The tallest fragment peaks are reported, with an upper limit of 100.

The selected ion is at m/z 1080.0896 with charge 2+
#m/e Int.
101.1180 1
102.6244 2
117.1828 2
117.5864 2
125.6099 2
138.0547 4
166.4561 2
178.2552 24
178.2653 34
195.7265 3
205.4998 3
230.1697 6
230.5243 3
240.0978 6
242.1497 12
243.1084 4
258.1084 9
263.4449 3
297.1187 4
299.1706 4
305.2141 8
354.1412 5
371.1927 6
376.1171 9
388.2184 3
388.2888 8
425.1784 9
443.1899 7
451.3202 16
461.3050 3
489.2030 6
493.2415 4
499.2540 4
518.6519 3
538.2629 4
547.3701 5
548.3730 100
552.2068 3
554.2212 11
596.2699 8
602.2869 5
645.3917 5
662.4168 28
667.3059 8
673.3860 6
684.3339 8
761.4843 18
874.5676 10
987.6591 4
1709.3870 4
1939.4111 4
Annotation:
451.3202: y1+ +K[+304.2071]
548.3730: y2+ +P
662.4168: y3+ +N
761.4843: y4+ +V
874.5676: y5+ +I
987.6591: y6+ +I
242.1497: b2+ +LQ
371.1927: b3+ +E
499.2540: b4+ +Q
684.3339: b6+ +NA
645.3917: y3-NH3+
596.2699: b5-NH3+
667.3059: b6-NH3+
240.0978: int QE-H2O
243.1084: int QN
258.1084: int QE
299.1706: int NAI
376.1171: int DME
443.1899: int EQNA
489.2030: int IDME
305.2141: whole tag
Match: LQEQNAIDMEIIVNPK[+304.2071], probability 0.99
PTMs: a TMTpro tag on K16
Elemental formula: C88[13C]7H160N22[15N]2O30S
Mass error: +0.8 ppm
Intensity explained: 62%
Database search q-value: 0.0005
Protein match: UTP--glucose-1-phosphate uridylyltransferase (Ugp2, Q91ZJ5)
Protein positions: 342-357
Measured neutral mass: 2158.165 Da
Residues whose order the peaks leave open: L1-Q2, N5-A6, I7-E10

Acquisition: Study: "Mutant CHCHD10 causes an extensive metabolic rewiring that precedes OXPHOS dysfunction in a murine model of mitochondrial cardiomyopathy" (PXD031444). Material from Mus musculus was analysed. Experimental condition: material: heart. Digestion: trypsin. Instrument: Orbitrap Fusion Lumos; fragmentation: HCD.